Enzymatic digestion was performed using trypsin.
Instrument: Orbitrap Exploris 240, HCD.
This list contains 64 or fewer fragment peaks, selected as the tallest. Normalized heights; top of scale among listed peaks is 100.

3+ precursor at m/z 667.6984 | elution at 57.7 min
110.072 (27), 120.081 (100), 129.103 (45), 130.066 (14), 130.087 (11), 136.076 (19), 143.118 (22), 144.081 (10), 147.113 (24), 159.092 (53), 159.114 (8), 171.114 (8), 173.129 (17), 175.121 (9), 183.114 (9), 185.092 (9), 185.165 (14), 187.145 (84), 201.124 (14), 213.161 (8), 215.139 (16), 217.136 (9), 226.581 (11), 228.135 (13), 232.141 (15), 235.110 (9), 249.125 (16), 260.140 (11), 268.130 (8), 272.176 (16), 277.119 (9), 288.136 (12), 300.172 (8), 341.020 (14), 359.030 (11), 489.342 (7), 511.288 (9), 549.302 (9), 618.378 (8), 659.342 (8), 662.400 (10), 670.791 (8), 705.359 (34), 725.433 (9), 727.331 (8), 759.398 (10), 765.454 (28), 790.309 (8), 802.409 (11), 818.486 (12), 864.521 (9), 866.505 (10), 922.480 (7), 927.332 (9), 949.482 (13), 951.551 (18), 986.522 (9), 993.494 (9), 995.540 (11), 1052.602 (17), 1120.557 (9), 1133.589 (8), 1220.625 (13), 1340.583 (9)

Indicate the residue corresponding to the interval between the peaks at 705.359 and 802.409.
The match is proline (P): gap 97.050, residue mass 97.053.

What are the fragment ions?
147.113 is y1, 489.342 is y4, 618.378 is y5, 765.454 is y6, 864.521 is y7, 951.551 is y8, 1052.602 is y9, 705.359 is b6, 802.409 is b7, 949.482 is b8, 129.103 is y1-H2O, 130.087 is y1-NH3, 120.081 is immonium F

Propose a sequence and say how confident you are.
KSVQFDPFTSVFETLKK
Probability: 99%

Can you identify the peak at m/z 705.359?
m/z 705.359 corresponds to b6, i.e. the first 6 residues (KSVQFD), charge 1+.

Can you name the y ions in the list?
y1, y4, y5, y6, y7, y8 and y9.